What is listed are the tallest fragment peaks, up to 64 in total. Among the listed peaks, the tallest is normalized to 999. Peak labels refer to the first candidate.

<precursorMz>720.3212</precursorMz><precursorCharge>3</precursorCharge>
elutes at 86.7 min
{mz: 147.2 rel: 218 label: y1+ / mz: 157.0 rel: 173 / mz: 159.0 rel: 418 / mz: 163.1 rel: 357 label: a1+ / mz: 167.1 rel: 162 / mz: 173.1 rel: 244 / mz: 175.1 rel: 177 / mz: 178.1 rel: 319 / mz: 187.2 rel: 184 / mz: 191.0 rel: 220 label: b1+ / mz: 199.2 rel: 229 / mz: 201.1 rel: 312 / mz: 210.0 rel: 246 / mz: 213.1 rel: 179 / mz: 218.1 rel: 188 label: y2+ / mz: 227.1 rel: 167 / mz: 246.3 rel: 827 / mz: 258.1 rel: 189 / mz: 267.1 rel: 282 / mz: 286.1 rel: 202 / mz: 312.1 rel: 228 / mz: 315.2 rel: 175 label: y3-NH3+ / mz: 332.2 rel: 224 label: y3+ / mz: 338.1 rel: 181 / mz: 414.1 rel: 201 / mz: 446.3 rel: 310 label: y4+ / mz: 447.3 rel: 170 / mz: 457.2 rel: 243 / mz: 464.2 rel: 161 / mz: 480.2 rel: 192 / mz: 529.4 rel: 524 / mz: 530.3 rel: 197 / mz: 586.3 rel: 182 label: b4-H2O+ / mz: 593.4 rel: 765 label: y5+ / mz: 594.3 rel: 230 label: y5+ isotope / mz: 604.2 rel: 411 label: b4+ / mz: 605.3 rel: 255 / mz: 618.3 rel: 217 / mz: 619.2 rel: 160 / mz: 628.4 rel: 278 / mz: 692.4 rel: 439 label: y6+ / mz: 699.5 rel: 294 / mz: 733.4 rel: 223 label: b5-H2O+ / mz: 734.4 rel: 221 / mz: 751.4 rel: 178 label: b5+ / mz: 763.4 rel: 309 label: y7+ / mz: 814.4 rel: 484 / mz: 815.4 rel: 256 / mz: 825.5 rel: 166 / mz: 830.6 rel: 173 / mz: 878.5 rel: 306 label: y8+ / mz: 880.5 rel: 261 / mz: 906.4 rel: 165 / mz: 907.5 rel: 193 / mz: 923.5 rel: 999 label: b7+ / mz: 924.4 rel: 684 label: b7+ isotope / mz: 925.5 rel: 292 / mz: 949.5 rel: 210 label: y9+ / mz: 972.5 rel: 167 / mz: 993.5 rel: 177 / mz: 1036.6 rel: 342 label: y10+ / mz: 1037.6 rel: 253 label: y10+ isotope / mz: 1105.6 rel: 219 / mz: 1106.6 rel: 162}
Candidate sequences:
1) (carb)-FFEHFGDLSSADAVM(ox)NNAK | 90%
Molecular formula: C94H135N25O32S; Calculated mass: 2157.9426 Da; Mass error: -0.4 ppm; Share of listed intensity explained: 41%; Cleavages seen: 14 of 18; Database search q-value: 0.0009; Order not shown by the fragments: F2-H4, G6-D7, L8-S9

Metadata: The digestion used trypsin. The fragmentation method was HCD. Fragments were measured at unit resolution, so match them within 0.5 m/z.